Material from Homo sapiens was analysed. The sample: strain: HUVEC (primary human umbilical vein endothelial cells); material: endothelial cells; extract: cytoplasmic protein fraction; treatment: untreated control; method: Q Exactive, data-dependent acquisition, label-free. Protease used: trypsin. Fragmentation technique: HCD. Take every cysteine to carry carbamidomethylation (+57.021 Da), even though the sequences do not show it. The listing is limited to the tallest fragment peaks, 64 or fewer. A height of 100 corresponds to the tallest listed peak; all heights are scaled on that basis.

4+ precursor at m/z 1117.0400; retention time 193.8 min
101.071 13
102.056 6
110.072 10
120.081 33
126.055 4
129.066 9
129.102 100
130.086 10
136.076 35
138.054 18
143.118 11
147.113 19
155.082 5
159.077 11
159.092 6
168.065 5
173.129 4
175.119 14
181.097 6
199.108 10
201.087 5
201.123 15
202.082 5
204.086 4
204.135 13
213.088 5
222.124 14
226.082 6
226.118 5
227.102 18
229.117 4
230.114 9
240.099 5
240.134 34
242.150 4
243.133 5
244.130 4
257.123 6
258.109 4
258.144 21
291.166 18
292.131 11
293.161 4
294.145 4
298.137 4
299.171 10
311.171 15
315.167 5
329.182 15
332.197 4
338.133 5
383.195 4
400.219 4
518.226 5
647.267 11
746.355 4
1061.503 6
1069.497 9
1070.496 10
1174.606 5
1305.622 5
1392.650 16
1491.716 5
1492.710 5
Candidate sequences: {"EKAANSLEAFIFETQDKLYQPEYQEVSTEEQREEISGK isolated at M+1": "good, 85%", "other": "speculative, 15%"}
Modified residues: none
Share of listed intensity explained: 60%
From protein: Hypoxia up-regulated protein 1 (HYOU1, Q9Y4L1)
Residues: 737-774
Neutral mass: 4464.131 Da (M+1 peak)
Order taken from the database: E1-K2, N5-I11, F12-Q20, P21-E25, T28-I35
Fragment matches: 101.071 -> imm(Q), 102.056 -> a1, 120.081 -> imm(F), 129.102 -> y1-H2O, 130.086 -> y1-NH3, 136.076 -> imm(Y), 147.113 -> y1, 204.135 -> y2, 240.134 -> b2-H2O, 257.123 -> AAN internal, 258.144 -> b2, 291.166 -> y3, 311.171 -> b3-H2O, 315.167 -> NSL internal, 329.182 -> b3, 332.197 -> AFI internal, 383.195 -> b4-NH3, 400.219 -> b4, 518.226 -> YQPE internal, 647.267 -> PEYQE internal, 746.355 -> y13^2, 1069.497 -> y18^2, 1174.606 -> b11, 1305.622 -> y11, 1392.650 -> y12, 1491.716 -> y13, 1492.710 -> y13+i